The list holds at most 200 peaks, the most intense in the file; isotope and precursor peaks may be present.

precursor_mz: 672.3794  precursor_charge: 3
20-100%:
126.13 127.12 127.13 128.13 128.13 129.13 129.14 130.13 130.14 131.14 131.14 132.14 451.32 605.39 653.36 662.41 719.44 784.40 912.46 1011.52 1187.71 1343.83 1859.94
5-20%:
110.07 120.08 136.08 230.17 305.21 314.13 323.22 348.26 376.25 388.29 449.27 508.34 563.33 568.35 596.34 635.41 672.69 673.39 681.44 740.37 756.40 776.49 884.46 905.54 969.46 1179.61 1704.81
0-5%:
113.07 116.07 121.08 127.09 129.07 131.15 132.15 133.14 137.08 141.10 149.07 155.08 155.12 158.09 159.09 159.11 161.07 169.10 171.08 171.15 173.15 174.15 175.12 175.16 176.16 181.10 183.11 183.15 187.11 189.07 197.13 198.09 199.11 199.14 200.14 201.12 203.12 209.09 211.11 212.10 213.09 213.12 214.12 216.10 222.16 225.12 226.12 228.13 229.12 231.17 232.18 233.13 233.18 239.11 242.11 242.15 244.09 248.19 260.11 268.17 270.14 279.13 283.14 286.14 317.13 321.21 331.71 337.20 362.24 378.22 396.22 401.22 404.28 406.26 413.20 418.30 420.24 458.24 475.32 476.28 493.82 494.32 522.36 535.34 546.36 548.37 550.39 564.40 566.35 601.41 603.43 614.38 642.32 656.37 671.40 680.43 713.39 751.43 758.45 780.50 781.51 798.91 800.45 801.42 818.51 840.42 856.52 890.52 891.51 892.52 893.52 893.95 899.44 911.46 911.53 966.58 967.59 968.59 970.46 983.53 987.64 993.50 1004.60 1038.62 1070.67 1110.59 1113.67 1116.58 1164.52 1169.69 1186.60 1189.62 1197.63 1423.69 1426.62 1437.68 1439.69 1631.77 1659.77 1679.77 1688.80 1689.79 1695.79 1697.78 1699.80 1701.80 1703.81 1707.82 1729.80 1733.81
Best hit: [+304.2071]-GSFGMQVVSVGGPGK[+304.2071]
Est. probability: 0.99
Modifications: a TMTpro tag on the N-terminus and a TMTpro tag on K15; Formula: C77[13C]14H149N19[15N]4O25S; Calculated monoisotopic mass: 2014.1167 Da; Bonds covered: 14 of 14; Protein's organism: Mus musculus; Observed mass: 2014.116 Da
Ion assignments:
imm. F	120.08
imm. F 13C	121.08
reporter ion	126.13
int(GP-CO)	127.09
reporter ion	127.12
reporter ion	127.13
reporter ion	128.13
reporter ion	128.13
reporter ion	129.13
reporter ion	129.14
reporter ion	130.13
reporter ion	130.14
reporter ion	131.14
reporter ion	131.14
reporter ion	131.15
reporter ion	132.14
reporter ion	132.15
reporter ion	133.14
int(GP)	155.08
int(VS-CO)	159.11
int(GM-CO)	161.07
int(VS-H2O)	169.10
int(VV-CO)	171.15
int(VS)	187.11
int(GM)	189.07
int(VV)	199.14
int(QV-CO)	200.14
int(GGP)	212.10
int(VGG)	214.12
int(QV)	228.13
int(MQ)	260.11
tag ion	305.21
int(GMQ)	317.13
y4++	331.71
b1+	362.24
b2+	449.27
y1+	451.32
y2+	508.34
b3+	596.34
y3+	605.39
b4+	653.36
y4+	662.41
y5+	719.44
a5+	756.40
b5+	784.40
y6+	818.51
a6+	884.46
y7+	905.54
b6+	912.46
a7+	983.53
y8+	1004.60
b7+	1011.52
b8+	1110.59
b9-H2O+	1179.61
b9+	1197.63

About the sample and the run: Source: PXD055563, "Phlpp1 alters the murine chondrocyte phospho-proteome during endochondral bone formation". The origin of the sample is Mus musculus. The sample: material: chondrocytes; extract: total protein (unenriched); fraction: 04. The protein sample was treated with trypsin for digestion. Data were collected on Orbitrap Fusion Lumos.